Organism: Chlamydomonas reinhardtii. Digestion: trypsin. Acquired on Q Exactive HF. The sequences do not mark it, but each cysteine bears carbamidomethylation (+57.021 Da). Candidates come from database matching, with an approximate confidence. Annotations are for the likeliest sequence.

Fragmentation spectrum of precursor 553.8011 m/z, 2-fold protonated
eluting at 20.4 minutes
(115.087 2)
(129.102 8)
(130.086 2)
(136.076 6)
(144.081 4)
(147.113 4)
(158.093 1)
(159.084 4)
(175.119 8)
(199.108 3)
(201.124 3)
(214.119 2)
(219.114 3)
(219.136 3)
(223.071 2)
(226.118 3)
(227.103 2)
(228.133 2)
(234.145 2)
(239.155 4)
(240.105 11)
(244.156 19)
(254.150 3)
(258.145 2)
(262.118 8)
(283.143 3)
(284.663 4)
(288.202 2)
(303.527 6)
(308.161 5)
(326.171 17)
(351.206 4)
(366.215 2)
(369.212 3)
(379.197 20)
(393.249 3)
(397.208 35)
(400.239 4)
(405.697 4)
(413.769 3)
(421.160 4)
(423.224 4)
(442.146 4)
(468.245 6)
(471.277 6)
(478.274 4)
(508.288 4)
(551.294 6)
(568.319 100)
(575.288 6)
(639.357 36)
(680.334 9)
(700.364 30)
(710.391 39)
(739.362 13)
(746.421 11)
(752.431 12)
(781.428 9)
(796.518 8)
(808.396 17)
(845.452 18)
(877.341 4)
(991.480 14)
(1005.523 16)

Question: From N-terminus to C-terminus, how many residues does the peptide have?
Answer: Peptide length = 12 residues.

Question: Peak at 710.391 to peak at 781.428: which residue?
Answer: Here the gap is 71.037, a match for alanine (A) with its residue mass of 71.037.

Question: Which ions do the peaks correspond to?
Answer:
mz,ion
175.119,y1+
568.319,y6+
284.663,y6++
639.357,y7+
710.391,y8+
781.428,y9+
326.171,b3+
397.208,b4+
468.245,b5+
158.093,y1-NH3+
551.294,y6-NH3+
308.161,b3-H2O+
379.197,b4-H2O+
369.212,a4+
214.119,int AAA
226.118,int PAG

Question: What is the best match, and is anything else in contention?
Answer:
#1 [Gln->pyro-Glu]-QLTAAAPAGPAR (confidence 99%)